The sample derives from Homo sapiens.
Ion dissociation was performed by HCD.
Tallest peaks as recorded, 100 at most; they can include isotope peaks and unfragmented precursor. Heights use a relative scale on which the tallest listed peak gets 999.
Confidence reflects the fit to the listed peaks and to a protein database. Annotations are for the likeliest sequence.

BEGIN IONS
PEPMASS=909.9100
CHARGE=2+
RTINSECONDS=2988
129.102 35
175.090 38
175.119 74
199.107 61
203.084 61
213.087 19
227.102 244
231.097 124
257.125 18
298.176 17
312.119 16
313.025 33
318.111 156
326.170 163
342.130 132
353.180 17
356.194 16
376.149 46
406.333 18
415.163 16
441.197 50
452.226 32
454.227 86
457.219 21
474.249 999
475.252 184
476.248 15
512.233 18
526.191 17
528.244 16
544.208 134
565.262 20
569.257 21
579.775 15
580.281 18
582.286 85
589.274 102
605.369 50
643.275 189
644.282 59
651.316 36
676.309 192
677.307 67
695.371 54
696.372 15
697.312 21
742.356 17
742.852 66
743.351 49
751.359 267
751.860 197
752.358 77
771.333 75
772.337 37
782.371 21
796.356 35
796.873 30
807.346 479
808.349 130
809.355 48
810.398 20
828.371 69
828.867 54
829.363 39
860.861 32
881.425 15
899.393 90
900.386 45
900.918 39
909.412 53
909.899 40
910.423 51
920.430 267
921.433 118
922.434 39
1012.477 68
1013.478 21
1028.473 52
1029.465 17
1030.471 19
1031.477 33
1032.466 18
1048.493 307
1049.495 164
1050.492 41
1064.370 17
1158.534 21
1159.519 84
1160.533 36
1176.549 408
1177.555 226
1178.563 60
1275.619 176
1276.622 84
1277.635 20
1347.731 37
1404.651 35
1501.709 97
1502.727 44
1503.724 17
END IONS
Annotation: y1+ +R at 175.119, y4+ +PAM at 474.249, y5+ +D at 589.274, y6+ +S at 676.309, y7+ +M at 807.346, y8+ +I at 920.430, y9+ +Q at 1048.493, y10+ +Q at 1176.549, y11+ +V at 1275.619, y12+ +E at 1404.651, y13+ +P at 1501.709, y13++ at 751.359, b2+ +MA at 203.084, b3+ +D at 318.111, b4+ +P at 415.163, b5+ +E at 544.208, b6+ +V at 643.275, b7+ +Q at 771.333, b8+ +Q at 899.393, b9+ +I at 1012.477, y4-NH3+ at 457.219, y9-H2O+ at 1030.471, y10-H2O+ at 1158.534, y10-NH3+ at 1159.519, y10-H2O++ at 579.775, y13-H2O++ at 742.356, y13-NH3++ at 742.852, b5-H2O+ at 526.191, a2+ at 175.090, internal PE-CO at 199.107, internal DP at 213.087, internal PE at 227.102, internal QQ at 257.125, internal PEV at 326.170, internal DPE at 342.130, internal VQQ at 356.194, internal DPEV at 441.197, internal PEVQ at 454.227, internal PEVQQ at 582.286, internal PEVQQI at 695.371, y4+ isotope at 475.252, y10-H2O++ isotope at 580.281, b6+ isotope at 644.282, y6+ isotope at 677.307, internal PEVQQI isotope at 696.372, y13-NH3++ isotope at 743.351, y13++ isotope at 751.860, y13++ 2nd isotope at 752.358, b7+ isotope at 772.337, y7+ isotope at 808.349, y7+ 2nd isotope at 809.355, y8+ isotope at 921.433, y8+ 2nd isotope at 922.434, b9+ isotope at 1013.478, y9+ isotope at 1049.495, y9+ 2nd isotope at 1050.492, y10+ isotope at 1177.555, y10+ 2nd isotope at 1178.563, y11+ isotope at 1276.622, y11+ 2nd isotope at 1277.635
Top candidate: MADPEVQQIMSDPAMR (prob. 99%)
Modifications: none
Elemental formula: C74H123N21O26S3
Matched intensity: 84%
Cleavages seen: 12 of 15
Observed mass: 1817.805 Da
Order not shown by the fragments: M1-A2, P13-M15